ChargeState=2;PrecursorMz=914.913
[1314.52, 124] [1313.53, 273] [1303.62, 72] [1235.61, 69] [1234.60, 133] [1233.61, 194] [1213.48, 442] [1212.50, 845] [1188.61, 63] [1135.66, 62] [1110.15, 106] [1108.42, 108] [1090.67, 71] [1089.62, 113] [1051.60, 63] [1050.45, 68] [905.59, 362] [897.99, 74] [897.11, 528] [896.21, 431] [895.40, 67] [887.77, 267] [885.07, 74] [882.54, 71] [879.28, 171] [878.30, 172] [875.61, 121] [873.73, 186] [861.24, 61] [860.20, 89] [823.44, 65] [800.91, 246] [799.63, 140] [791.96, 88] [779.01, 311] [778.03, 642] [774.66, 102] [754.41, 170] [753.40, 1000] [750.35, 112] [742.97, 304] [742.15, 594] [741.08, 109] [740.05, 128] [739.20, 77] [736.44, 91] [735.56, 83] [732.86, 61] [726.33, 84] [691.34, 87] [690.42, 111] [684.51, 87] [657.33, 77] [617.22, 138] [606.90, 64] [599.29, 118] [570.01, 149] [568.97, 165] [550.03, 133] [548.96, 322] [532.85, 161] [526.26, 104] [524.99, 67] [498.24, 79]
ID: EVTWTPDAQC[Carbamidomethyl]DPNAPK (fairly confident, 90%)
Formula: C78H117N21O28S
Calculated mass: 1827.8098 Da
Intensity explained: 27%
Backbone bonds with an ion: 6 of 15
Observed mass: 1827.811 Da
Assigned peaks:
m/z 498.24: b_4-H2O
m/z 526.26: y_5
m/z 599.29: b_5-H2O
m/z 606.90: y_11(2+)
m/z 617.22: b_5
m/z 657.33: y_12(2+)
m/z 750.35: y_13(2+)
m/z 800.91: y_14(2+)
m/z 882.54: b_8-H2O
m/z 905.59: prec-H2O(2+)
m/z 1188.61: b_10
m/z 1212.50: y_11
m/z 1213.48: y_11 isotope
m/z 1303.62: b_11
m/z 1313.53: y_12
m/z 1314.52: y_12 isotope

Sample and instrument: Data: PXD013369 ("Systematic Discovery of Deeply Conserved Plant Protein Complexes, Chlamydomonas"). Taxonomy: Chlamydomonas reinhardtii. Sample conditions: run type: fraction series; strain: UTEX 2337 (cell wall-less); material: whole cells; extract: nuclear extract (CelLytic PN kit); method: size exclusion fractionation (BioSep-SEC-s4000), Orbitrap Fusion; fraction: 14. The enzyme used for digestion was trypsin. Fragment masses are of low resolution, good to about 0.5 m/z.